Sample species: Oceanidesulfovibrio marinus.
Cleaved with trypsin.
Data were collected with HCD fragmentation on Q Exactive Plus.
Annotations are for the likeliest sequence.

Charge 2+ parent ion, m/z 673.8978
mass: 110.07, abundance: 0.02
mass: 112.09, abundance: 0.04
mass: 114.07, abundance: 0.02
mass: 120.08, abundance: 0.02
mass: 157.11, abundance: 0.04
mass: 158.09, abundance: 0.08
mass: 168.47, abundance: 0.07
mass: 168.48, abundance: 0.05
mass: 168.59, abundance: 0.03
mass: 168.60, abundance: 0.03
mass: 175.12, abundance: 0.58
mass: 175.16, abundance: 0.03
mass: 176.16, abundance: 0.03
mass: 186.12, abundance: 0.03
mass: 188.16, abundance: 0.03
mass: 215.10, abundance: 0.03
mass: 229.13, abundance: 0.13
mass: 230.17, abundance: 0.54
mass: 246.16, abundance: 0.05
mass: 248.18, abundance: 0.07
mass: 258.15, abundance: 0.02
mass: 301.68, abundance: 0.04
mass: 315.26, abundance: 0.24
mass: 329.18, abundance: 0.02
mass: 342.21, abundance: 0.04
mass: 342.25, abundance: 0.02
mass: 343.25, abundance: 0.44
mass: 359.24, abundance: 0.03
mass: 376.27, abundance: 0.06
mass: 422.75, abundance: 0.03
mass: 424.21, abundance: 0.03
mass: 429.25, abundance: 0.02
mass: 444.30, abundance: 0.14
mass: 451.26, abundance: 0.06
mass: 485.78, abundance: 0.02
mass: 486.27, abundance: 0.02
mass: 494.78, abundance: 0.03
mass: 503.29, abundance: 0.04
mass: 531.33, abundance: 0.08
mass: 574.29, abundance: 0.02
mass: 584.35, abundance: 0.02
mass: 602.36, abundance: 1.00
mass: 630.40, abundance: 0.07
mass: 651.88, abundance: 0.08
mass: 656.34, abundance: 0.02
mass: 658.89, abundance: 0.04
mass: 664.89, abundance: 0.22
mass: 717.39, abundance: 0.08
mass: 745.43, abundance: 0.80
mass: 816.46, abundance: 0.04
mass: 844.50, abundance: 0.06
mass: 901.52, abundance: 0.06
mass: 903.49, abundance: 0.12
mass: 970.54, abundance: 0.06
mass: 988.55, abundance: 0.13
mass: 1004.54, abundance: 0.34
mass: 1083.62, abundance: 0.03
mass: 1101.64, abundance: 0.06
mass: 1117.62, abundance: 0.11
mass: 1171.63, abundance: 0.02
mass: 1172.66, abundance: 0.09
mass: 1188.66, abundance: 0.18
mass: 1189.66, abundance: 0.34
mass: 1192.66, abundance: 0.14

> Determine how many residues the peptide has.
11 residues in total.

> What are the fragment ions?
y1 +R (175.12) | y2 +A (246.16) | y3 +L (359.24) | y5 +GS (503.29) | y6 +V (602.36) | y7 +D (717.39) | y8 +V (816.46) | y9 +S (903.49) | y10 +T (1004.54) | b1 +[+229.1629]-L (343.25) | b2 +T (444.30) | b3 +S (531.33) | b4 +V (630.40) | b5 +D (745.43) | b6 +V (844.50) | b7 +G (901.52) | b8 +S (988.55) | b9 +L (1101.64) | b10 +A (1172.66) | y1-H2O (157.11) | y1-NH3 (158.09) | y2-NH3 (229.13) | y3-NH3 (342.21) | y4-NH3 (429.25) | y5-NH3 (486.27) | y6-H2O (584.35) | b8-H2O (970.54) | b9-H2O (1083.62) | a1 (315.26) | precursor-H2O^2 (664.89) | internal-VD (215.10) | internal-GSL (258.15) | internal-GSLA (329.18) | Imm-R-NH3 (112.09) | whole tag (230.17)

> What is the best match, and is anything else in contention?
[+229.1629]-LTSVDVGSLAR 0.99